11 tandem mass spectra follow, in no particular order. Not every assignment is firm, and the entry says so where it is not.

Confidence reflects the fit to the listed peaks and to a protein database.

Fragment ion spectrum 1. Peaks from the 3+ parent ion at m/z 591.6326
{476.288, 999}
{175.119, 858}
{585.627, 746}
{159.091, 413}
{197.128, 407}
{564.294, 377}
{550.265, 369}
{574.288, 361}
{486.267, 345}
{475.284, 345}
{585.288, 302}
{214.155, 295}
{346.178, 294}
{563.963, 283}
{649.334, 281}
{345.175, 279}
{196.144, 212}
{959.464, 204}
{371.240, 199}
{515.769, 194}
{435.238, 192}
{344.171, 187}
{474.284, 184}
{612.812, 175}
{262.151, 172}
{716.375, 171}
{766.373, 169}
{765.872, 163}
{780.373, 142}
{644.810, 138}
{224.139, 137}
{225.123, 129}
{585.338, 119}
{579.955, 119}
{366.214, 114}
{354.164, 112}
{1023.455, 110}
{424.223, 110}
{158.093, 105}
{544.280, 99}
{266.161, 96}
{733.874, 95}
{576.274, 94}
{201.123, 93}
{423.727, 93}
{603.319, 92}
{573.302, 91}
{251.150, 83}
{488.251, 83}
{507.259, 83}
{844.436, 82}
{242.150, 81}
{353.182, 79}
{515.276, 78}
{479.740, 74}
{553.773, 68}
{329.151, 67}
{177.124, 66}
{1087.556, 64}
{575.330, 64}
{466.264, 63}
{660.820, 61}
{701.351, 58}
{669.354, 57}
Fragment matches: y1 = 175.119 | y3 = 435.238 | y4 = 550.265 | y5 = 649.334 | y6 = 780.373 | y8 = 1023.455 | y9²⁺ = 576.274 | y10²⁺ = 644.810 | y11²⁺ = 701.351 | y12²⁺ = 765.872 | b2 = 242.150 | y1-NH3 = 158.093 | y3-CH4SO = 371.240 | y4-CH4SO = 486.267 | y5-CH4SO = 585.338 | y6-CH4SO = 716.375 | y7-CH4SO = 844.436 | y8-CH4SO = 959.464 | y9-CH4SO = 1087.556 | y9-CH4SO²⁺ = 544.280 | y10-CH4SO²⁺ = 612.812 | y11-CH4SO²⁺ = 669.354 | y12-CH4SO²⁺ = 733.874 | b2-H2O = 224.139 | b2-NH3 = 225.123 | b3-H2O = 353.182 | b3-NH3 = 354.164 | b4-H2O = 466.264 | b5-H2O = 603.319 | b6-H2O²⁺ = 366.214 | b7-H2O²⁺ = 423.727 | b7-NH3²⁺ = 424.223 | b8-NH3²⁺ = 488.251 | b9-NH3²⁺ = 553.773 | b11-NH3²⁺ = 660.820 | a2 = 214.155 | parent-NH3³⁺ = 585.627 | internal LH = 251.150 | internal HK = 266.161 | y12²⁺ isotope = 766.373
Candidate sequences:
#1 QLELHKDQMVDIM[+15.9949]R at M+1 (secure)
Mods: oxidation on M13 | Bond coverage: 10 of 13 | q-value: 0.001 | Protein: Serine-protein kinase ATM (ATM, Q13315)

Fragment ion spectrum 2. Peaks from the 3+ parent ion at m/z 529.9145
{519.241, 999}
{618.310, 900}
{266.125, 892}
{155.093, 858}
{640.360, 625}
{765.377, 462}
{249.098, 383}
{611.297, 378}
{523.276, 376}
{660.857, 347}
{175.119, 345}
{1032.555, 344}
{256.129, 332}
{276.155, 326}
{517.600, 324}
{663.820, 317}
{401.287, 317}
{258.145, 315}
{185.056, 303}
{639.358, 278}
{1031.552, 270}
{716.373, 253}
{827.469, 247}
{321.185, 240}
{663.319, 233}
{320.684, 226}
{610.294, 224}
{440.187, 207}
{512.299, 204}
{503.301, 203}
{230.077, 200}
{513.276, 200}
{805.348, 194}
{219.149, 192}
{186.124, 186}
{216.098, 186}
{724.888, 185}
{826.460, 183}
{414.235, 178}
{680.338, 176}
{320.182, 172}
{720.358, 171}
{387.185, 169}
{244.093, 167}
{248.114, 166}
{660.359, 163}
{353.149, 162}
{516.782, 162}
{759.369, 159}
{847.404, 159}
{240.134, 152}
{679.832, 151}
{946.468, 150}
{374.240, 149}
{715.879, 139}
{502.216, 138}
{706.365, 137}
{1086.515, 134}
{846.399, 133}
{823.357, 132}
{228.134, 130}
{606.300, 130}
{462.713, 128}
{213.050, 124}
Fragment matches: y2 = 276.155 | y4 = 519.241 | y5 = 618.310 | y6 = 765.377 | y9 = 1086.515 | y11²⁺ = 679.832 | b2 = 230.077 | b7 = 823.357 | y2-H2O = 258.145 | y3-H2O = 387.185 | b2-NH3 = 213.050 | b6-NH3²⁺ = 353.149 | b7-H2O = 805.348 | y11²⁺ isotope = 680.338
Candidate sequences:
#1 DNSK[+57.0215]YGTFVNEEK (favoured)

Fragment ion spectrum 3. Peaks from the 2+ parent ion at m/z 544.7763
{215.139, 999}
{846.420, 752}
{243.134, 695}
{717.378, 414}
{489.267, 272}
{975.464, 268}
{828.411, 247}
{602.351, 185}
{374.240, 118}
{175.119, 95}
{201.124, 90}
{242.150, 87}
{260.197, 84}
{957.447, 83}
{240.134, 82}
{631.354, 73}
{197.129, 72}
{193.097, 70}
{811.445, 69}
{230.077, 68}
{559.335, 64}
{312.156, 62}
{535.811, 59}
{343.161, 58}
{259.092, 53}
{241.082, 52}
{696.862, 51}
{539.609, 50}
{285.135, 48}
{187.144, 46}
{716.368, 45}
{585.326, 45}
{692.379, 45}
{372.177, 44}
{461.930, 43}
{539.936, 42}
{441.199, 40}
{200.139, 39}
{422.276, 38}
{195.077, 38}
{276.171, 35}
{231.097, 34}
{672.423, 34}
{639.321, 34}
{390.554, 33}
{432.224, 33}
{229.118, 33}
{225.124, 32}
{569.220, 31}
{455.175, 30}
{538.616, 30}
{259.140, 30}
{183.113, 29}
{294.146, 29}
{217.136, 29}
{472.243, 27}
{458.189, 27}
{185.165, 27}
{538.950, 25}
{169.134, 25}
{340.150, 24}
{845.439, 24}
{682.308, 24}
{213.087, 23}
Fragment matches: y2 = 260.197 | y3 = 374.240 | y4 = 489.267 | y5 = 602.351 | y6 = 717.378 | y7 = 846.420 | y8 = 975.464 | b2 = 243.134 | b3 = 372.177 | y4-NH3 = 472.243 | y5-NH3 = 585.326 | y7-H2O = 828.411 | y8-H2O = 957.447 | b2-H2O = 225.124 | a2 = 215.139 | internal N[+0.9840]I-CO = 201.124 | internal N[+0.9840]I = 229.118 | internal DN = 230.077 | internal EE-CO = 231.097 | internal EE-H2O = 241.082 | internal EE = 259.092 | internal IDN = 343.161 | internal N[+0.9840]IDN = 458.189
Candidate sequences:
#1 LEEN[+0.9840]IDNIK (secure)
Mods: deamidation on N4 | Bond coverage: 7 of 8 | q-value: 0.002 | Protein: DNA repair protein RAD50 (RAD50, Q92878)

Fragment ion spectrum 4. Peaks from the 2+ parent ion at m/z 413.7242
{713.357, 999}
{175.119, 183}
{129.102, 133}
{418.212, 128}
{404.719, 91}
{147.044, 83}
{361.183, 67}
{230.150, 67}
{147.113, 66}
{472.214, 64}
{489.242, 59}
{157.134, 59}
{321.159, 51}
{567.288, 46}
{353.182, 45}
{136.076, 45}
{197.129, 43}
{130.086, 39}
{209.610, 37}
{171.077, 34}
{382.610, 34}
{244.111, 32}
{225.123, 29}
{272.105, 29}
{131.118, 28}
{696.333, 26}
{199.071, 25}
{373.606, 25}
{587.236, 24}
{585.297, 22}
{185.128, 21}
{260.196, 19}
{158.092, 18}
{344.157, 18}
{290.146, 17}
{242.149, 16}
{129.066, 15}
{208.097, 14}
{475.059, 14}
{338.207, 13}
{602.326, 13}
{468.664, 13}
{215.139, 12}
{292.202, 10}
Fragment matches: y1 = 175.119 | y2 = 290.146 | y3 = 361.183 | y4 = 489.242 | y5 = 602.326 | y6 = 713.357 | b2 = 225.123 | b3 = 338.207 | y1-NH3 = 158.092 | y3-NH3 = 344.157 | y4-NH3 = 472.214 | y5-NH3 = 585.297 | y6-NH3 = 696.333 | b2-NH3 = 208.097 | a2 = 197.129 | parent-H2O²⁺ = 404.719 | internal LQ = 242.149 | internal Q[-17.0265]LQ = 353.182
Candidate sequences:
#1 LQ[-17.0265]LQADR (favoured)

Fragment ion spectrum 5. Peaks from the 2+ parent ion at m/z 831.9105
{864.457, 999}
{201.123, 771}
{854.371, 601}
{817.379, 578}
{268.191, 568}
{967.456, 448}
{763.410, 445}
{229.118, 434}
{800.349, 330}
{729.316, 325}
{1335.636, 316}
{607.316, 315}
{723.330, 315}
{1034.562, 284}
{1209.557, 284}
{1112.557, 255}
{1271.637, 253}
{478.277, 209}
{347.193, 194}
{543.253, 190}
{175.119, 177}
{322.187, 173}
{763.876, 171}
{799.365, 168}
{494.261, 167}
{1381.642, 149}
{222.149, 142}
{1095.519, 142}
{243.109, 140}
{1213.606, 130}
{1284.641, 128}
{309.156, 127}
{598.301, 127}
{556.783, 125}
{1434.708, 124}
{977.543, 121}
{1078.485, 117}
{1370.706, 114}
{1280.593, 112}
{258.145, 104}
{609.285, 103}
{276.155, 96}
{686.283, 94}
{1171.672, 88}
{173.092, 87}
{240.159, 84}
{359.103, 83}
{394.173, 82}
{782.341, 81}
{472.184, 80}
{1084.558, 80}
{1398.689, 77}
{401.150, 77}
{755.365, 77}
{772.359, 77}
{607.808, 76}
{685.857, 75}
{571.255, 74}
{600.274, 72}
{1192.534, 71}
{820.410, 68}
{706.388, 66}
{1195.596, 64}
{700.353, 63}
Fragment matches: y1 = 175.119 | y2 = 322.187 | y4 = 478.277 | y5 = 607.316 | y6 = 706.388 | y7 = 763.410 | y8 = 864.457 | y9 = 977.543 | y10 = 1034.562 | y13 = 1335.636 | y14 = 1434.708 | b2 = 229.118 | b7 = 686.283 | b8 = 799.365 | y13-CH4SO = 1271.637 | y14-CH4SO = 1370.706 | a2 = 201.123 | internal TGV = 258.145 | internal D[-18.0106]GM[+15.9949]G = 359.103 | internal VD[-18.0106]GM[+15.9949] = 401.150
Candidate sequences:
#1 DIVD[-18.0106]GM[+15.9949]GITGVEGVFR (probable)
Mods: dehydration on D4 and oxidation on M6 | Bond coverage: 11 of 15 | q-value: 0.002 | Protein: Serine-protein kinase ATM (ATM, Q13315)

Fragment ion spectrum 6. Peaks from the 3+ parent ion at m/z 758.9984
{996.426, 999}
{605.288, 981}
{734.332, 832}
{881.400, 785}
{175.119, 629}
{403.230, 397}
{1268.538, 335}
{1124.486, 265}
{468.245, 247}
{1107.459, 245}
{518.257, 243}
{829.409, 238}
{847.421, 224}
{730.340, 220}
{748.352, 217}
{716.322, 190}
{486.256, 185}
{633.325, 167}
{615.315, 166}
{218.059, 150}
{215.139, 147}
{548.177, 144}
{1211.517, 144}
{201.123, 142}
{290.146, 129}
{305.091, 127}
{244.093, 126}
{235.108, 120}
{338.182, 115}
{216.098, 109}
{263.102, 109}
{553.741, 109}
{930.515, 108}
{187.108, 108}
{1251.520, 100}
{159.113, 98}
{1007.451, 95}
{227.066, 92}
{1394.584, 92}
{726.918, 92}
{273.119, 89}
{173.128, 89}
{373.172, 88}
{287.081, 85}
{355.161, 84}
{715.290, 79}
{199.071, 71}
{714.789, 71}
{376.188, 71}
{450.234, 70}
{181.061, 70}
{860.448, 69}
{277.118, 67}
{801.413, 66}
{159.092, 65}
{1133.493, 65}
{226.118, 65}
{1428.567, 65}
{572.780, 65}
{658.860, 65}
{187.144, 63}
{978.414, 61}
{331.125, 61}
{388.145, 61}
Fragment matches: y1 = 175.119 | y2 = 290.146 | y3 = 403.230 | y4 = 518.257 | y5 = 605.288 | y6 = 734.332 | y7 = 881.400 | y8 = 996.426 | y9 = 1124.486 | y10 = 1211.517 | y11 = 1268.538 | y12 = 1428.567 | y12²⁺ = 714.789 | b3 = 373.172 | b4 = 486.256 | b5 = 633.325 | b6 = 748.352 | b7 = 847.421 | b8 = 1007.451 | b12 = 1394.584 | y2-NH3 = 273.119 | y6-H2O = 716.322 | y8-H2O = 978.414 | y9-NH3 = 1107.459 | y9-H2O²⁺ = 553.741 | y11-NH3 = 1251.520 | b2-H2O = 227.066 | b3-H2O = 355.161 | b4-H2O = 468.245 | b5-H2O = 615.315 | b6-H2O = 730.340 | b7-H2O = 829.409 | b10-H2O = 1133.493 | internal SQ = 216.098 | internal C[+57.0215]G = 218.059 | internal FD-CO = 235.108 | internal QD = 244.093 | internal FD = 263.102 | internal FE = 277.118 | internal C[+57.0215]GS-H2O = 287.081 | internal C[+57.0215]GS = 305.091 | internal SQD = 331.125 | internal LFD = 376.188 | internal GSQD = 388.145 | y12²⁺ isotope = 715.290
Candidate sequences:
#1 EDKLFDVC[+57.0215]GSQDFESDLDR (secure)
Mods: carbamidomethylation on C8 | Bond coverage: 16 of 18 | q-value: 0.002 | Protein: DNA repair protein RAD50 (RAD50, Q92878)

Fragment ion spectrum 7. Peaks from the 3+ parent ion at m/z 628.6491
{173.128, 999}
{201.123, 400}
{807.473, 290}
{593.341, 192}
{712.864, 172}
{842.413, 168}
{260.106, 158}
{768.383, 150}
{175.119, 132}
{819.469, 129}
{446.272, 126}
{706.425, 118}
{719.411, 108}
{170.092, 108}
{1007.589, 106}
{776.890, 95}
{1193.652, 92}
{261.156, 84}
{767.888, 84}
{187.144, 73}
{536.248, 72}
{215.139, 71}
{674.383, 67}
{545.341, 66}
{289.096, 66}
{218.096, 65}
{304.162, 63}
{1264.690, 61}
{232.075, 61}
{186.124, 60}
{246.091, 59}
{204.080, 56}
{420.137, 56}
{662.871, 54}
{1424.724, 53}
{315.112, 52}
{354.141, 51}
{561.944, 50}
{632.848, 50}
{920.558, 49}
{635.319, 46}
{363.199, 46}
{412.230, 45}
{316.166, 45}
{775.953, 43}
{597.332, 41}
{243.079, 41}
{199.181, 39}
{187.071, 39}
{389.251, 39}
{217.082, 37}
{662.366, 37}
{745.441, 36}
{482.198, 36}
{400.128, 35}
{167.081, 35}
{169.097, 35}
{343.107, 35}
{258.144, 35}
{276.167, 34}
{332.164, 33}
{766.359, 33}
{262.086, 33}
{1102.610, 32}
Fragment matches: y2 = 261.156 | y3 = 446.272 | y4 = 593.341 | y5 = 706.425 | y6 = 807.473 | y7 = 920.558 | y8 = 1007.589 | y10 = 1193.652 | y10²⁺ = 597.332 | y11 = 1264.690 | y11²⁺ = 632.848 | y12 = 1424.724 | y12²⁺ = 712.864 | y13²⁺ = 776.890 | y14²⁺ = 842.413 | y14³⁺ = 561.944 | b2 = 201.123 | b3 = 332.164 | y13-H2O²⁺ = 767.888 | y13-NH3²⁺ = 768.383 | a2 = 173.128 | internal GE = 187.071 | internal IT-CO = 187.144 | internal C[+57.0215]A-CO = 204.080 | internal IT = 215.139 | internal ES = 217.082 | internal C[+57.0215]A = 232.075 | internal MQ = 260.106 | internal QC[+57.0215] = 289.096 | internal MQC[+57.0215] = 420.137
Candidate sequences:
#1 SLMQC[+57.0215]AGESITLFK[+57.0215]NK (favoured)

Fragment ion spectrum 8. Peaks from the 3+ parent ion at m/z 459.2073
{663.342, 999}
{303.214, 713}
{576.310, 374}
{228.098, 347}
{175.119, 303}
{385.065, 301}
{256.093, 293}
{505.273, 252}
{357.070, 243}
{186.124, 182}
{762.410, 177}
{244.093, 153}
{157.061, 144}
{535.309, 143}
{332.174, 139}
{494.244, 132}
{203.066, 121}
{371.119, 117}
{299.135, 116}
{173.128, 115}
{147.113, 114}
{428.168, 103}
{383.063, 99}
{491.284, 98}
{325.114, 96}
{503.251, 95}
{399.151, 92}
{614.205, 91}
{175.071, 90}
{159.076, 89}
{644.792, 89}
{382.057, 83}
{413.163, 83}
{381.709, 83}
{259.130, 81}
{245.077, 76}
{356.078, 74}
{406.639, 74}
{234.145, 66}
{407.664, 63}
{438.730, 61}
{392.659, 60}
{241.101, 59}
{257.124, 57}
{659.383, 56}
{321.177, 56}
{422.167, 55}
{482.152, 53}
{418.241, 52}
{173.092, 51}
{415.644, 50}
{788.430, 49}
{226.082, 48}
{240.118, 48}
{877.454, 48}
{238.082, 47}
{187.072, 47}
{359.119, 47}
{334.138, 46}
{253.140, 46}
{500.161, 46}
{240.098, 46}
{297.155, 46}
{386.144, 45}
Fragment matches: y1 = 175.119 | y2 = 303.214 | y3 = 418.241 | y4 = 505.273 | y4²⁺ = 253.140 | y5 = 576.310 | y6 = 663.342 | y6²⁺ = 332.174 | y7 = 762.410 | y7²⁺ = 381.709 | y8²⁺ = 438.730 | y9²⁺ = 503.251 | y12²⁺ = 644.792 | b2 = 203.066 | b4 = 371.119 | b5 = 500.161 | b6 = 614.205 | y9-H2O²⁺ = 494.244 | b3-H2O = 256.093 | b5-H2O = 482.152 | a2 = 175.071 | internal SA = 159.076 | internal DA = 187.072 | internal EN-H2O = 226.082 | internal EN = 244.093
Candidate sequences:
#1 SDAD[-18.0106]ENVSASDKR (uncertain)
#2 SDADE[-18.0106]NVSASDKR (outside chance)
#3 SD[-18.0106]ADENVSASDKR (outside chance)
Same sequence; the site is what is uncertain.
Protein: DNA repair protein RAD50 (RAD50, Q92878)

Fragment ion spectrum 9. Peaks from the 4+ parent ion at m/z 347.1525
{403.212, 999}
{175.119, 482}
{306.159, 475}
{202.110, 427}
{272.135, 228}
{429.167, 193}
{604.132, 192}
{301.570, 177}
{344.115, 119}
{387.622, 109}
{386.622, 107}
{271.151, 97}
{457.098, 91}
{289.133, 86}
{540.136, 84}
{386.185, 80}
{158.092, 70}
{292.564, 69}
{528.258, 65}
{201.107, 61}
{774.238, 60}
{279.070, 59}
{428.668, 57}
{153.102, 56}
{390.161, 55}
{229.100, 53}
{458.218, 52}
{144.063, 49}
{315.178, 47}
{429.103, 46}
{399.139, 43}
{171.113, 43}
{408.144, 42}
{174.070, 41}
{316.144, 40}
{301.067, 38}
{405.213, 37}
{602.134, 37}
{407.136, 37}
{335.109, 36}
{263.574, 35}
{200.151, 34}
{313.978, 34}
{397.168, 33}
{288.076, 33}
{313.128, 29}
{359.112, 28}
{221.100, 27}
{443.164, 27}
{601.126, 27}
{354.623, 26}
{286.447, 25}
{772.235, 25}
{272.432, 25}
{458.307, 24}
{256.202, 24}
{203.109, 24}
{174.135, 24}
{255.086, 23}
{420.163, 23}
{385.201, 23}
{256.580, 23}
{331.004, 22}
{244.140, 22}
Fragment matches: y1 = 175.119 | y2 = 306.159 | y3 = 403.212 | y3²⁺ = 202.110 | b2 = 272.135 | b4 = 601.126 | b4²⁺ = 301.067 | y1-NH3 = 158.092 | y2-NH3 = 289.133 | y3-H2O = 385.201 | y3-NH3 = 386.185 | a2 = 244.140 | internal LG = 171.113 | internal PM-CO = 201.107 | internal PM = 229.100
Candidate sequences:
#1 RDEM[+15.9949]LGLVPMR, carrying an iron(III) ion in place of three protons (+52.911 Da) at an undetermined site (probable)
Protein: DNA repair protein RAD50 (RAD50, Q92878)

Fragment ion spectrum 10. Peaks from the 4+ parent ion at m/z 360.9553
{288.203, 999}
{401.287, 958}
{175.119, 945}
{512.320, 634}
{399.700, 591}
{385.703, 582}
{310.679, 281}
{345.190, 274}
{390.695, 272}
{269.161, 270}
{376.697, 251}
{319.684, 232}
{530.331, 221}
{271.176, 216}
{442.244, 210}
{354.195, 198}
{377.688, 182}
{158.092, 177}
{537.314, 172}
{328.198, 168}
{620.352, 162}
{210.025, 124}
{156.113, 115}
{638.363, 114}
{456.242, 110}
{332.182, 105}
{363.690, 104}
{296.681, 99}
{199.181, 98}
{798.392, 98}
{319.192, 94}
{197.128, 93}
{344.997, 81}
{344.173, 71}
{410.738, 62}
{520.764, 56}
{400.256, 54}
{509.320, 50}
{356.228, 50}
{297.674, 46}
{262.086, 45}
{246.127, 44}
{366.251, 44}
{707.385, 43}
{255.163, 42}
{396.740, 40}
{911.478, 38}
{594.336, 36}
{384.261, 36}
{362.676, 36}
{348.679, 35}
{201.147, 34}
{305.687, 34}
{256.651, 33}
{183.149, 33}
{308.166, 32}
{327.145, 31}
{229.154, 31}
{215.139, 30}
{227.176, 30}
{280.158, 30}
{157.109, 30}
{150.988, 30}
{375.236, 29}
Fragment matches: y1 = 175.119 | y2 = 288.203 | y3 = 401.287 | y3²⁺ = 201.147 | y4 = 530.331 | b3 = 400.256 | b4 = 537.314 | b4²⁺ = 269.161 | b5 = 638.363 | b5²⁺ = 319.684 | b6 = 798.392 | b6²⁺ = 399.700 | b7 = 911.478 | b7²⁺ = 456.242 | b8²⁺ = 520.764 | y1-H2O = 157.109 | y1-NH3 = 158.092 | y2-NH3 = 271.176 | y3-NH3 = 384.261 | y4-H2O = 512.320 | b5-H2O = 620.352 | b5-H2O²⁺ = 310.679 | b6-H2O²⁺ = 390.695 | a4 = 509.320 | internal TL-H2O = 197.128 | internal LL-CO = 199.181 | internal TL = 215.139 | internal LL = 227.176 | internal TC[+57.0215] = 262.086
Candidate sequences:
#1 [+57.0215]-KTLHTC[+57.0215]LELLR (uncertain)
#2 K[+57.0215]TLHTC[+57.0215]LELLR (outside chance)
Same sequence; the site is what is uncertain.

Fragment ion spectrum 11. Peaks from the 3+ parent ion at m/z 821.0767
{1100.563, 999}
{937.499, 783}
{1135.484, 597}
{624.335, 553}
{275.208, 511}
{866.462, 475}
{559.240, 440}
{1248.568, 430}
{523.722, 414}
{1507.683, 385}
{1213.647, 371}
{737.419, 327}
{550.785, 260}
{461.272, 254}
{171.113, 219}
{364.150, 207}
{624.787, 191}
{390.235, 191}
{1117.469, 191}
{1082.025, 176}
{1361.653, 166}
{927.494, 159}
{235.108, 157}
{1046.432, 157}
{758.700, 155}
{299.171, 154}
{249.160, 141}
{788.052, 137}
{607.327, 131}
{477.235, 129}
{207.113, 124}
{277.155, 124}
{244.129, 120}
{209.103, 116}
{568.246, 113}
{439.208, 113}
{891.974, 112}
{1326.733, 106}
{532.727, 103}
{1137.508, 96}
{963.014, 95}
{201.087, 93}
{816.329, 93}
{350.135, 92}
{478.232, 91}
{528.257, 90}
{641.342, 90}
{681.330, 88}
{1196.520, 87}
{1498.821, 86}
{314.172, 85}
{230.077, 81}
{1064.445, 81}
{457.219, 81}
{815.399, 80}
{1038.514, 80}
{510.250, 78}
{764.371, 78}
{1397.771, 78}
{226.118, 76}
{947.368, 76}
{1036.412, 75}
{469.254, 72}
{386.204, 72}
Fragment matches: y2 = 275.208 | y3 = 390.235 | y4 = 461.272 | y5 = 624.335 | y6 = 737.419 | y7 = 866.462 | y8 = 937.499 | y8²⁺ = 469.254 | y9 = 1100.563 | y9²⁺ = 550.785 | y10 = 1213.647 | y10²⁺ = 607.327 | y11 = 1326.733 | y12 = 1397.771 | y13 = 1498.821 | y15²⁺ = 891.974 | y16²⁺ = 927.494 | y17²⁺ = 963.014 | y18²⁺ = 1038.514 | y19²⁺ = 1082.025 | y20³⁺ = 764.371 | y21³⁺ = 788.052 | b2 = 171.113 | b3 = 299.171 | b4 = 386.204 | b8 = 816.329 | b10 = 1064.445 | b10²⁺ = 532.727 | b11 = 1135.484 | b11²⁺ = 568.246 | b12 = 1248.568 | b12²⁺ = 624.787 | b13 = 1361.653 | b13²⁺ = 681.330 | b10-H2O = 1046.432 | b10-H2O²⁺ = 523.722 | b11-H2O = 1117.469 | b11-H2O²⁺ = 559.240 | b14-NH3 = 1507.683 | parent-NH3³⁺ = 815.399 | internal AE = 201.087 | internal YA-CO = 207.113 | internal AH = 209.103 | internal YA = 235.108 | internal DK = 244.129 | internal LY-CO = 249.160 | internal LY = 277.155 | internal AEI = 314.172 | internal YAD = 350.135 | internal YAE = 364.150 | internal AHFT = 457.219 | internal LYAE = 477.235 | internal YADK = 478.232
Candidate sequences:
#1 VAQSC[+47.9847]AAHFTALLYAEIYADKK (probable)
Mods: trioxidation on C5 | Bond coverage: 20 of 21 | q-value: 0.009 | Protein: Serine-protein kinase ATM (ATM, Q13315)

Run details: Source organism: Homo sapiens. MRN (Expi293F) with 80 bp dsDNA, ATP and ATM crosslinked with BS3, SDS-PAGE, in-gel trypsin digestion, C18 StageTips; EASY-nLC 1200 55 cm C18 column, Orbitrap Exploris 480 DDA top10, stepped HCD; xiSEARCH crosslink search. Protein cleavage by trypsin. Instrument = Orbitrap Exploris 480. These are deconvoluted peaks, so an ion of higher charge, the precursor included, can appear at its 1+ m/z.